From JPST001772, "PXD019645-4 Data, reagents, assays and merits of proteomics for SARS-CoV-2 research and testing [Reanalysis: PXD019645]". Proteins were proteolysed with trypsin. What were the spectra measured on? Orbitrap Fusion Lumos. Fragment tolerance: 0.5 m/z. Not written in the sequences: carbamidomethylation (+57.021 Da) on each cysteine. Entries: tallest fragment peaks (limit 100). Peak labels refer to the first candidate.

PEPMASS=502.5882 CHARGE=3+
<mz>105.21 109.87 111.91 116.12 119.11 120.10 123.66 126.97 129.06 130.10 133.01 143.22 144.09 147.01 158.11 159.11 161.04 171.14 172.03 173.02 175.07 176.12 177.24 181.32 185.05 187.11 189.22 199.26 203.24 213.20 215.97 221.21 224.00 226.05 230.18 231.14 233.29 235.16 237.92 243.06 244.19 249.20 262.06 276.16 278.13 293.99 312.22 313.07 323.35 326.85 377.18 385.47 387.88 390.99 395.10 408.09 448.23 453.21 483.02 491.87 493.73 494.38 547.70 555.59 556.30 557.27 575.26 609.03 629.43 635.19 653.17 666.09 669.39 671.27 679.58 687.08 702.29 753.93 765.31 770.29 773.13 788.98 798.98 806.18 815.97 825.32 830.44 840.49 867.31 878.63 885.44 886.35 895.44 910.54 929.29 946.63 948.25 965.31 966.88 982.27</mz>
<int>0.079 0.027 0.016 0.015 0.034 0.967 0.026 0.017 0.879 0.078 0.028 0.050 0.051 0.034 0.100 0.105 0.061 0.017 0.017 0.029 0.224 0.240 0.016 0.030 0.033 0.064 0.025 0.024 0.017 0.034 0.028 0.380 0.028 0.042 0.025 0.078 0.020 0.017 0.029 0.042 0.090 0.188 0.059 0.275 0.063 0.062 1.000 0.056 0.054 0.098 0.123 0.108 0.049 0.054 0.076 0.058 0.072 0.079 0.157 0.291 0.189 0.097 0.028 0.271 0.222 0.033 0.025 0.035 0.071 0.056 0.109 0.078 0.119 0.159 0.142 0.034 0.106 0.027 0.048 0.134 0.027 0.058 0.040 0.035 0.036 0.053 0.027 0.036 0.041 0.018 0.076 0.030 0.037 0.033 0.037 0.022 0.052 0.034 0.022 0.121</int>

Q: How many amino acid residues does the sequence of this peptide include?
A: Peptide length = 12 residues.

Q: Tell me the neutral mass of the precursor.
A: Neutral mass: 1504.743 Da; formula: (m/z − 1.00728) × 3.

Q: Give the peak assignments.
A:
312.22,y2
120.10,immonium F
221.21,a2
491.87,y8(2+)
555.59,y4 or y9(2+)
175.07,y1
249.20,b2
770.29,y6
982.27,y8
669.39,y5
158.11,y1-NH3
885.44,y7
886.35,y7+i

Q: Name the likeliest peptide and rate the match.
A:
  FTFKPDTNKDHR (99%)

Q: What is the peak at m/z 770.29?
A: The peak at m/z 770.29 is assigned to y6, which represents the last 6 residues (TNKDHR), charge 1+.